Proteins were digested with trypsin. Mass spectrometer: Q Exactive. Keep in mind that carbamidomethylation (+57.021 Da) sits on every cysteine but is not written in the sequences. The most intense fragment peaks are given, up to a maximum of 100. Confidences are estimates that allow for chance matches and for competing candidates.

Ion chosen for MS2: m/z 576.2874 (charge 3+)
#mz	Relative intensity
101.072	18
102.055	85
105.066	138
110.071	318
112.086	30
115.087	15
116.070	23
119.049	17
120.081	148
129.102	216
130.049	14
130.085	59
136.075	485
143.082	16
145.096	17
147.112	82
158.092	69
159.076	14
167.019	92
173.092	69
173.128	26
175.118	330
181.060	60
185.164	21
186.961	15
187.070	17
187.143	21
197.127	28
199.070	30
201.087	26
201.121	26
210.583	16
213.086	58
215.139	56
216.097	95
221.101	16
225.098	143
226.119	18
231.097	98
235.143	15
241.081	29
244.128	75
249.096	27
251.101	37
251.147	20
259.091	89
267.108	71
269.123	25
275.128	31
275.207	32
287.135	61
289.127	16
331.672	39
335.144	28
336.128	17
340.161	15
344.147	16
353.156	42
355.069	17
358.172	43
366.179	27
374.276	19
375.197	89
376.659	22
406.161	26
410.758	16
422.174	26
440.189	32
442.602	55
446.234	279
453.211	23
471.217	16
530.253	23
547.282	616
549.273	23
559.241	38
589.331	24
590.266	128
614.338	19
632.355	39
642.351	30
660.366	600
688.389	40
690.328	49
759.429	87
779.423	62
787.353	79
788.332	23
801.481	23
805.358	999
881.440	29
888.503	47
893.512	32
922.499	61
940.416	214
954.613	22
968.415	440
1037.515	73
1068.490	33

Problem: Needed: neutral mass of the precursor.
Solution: Neutral mass = 3 × (m/z − 1.00728) = 1725.840 Da.

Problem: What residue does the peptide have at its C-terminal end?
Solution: R = arginine.

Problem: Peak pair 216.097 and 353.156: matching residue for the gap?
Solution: The gap equals 137.059 and corresponds to histidine (H), which has a residue mass of 137.059.

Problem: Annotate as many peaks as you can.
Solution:
101.07 Imm-Q
102.06 Imm-E
110.07 Imm-H
112.09 Imm-R-NH3
115.09 int. AA-CO
136.08 Imm-Y
143.08 int. AA
145.10 int. TA-CO
158.09 y1-NH3
173.09 int. TA
175.12 y1
187.14 int. LT-CO
197.13 int. LT-H2O
199.07 b2-NH3
201.09 int. AE
215.14 int. LT
216.10 b2
225.10 int. HS
226.12 int. TAA-H2O
244.13 int. TAA
251.15 int. HI
287.14 y2-NH3
289.13 b5^2
335.14 b3-H2O
336.13 b3-NH3
353.16 b3
358.17 y3-NH3
366.18 int. HID
375.20 y3
422.17 b4-H2O
440.19 b4
446.23 y4
453.21 int. SHID
530.25 y5-NH3
547.28 y5
559.24 b5-H2O
642.35 y6-H2O
660.37 y6
690.33 b6
759.43 y7
787.35 b7-H2O
788.33 b7-NH3
805.36 b7
922.50 y8
968.42 b8
1037.52 y9

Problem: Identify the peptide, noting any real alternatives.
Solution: SQHSHIDYVLTAAER
How sure: 0.99

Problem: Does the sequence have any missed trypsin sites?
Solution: Zero missed sites.

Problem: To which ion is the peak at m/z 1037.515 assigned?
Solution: Peak m/z 1037.515 -> y9: the last 9 residues (DYVLTAAER), charge 1+.

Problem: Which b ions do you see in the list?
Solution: b2, b3, b4, b5, b6, b7 and b8.

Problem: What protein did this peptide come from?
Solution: Diadenylate cyclase (dacA, A0AA87NPT6, Treponema medium), residues 106 to 120.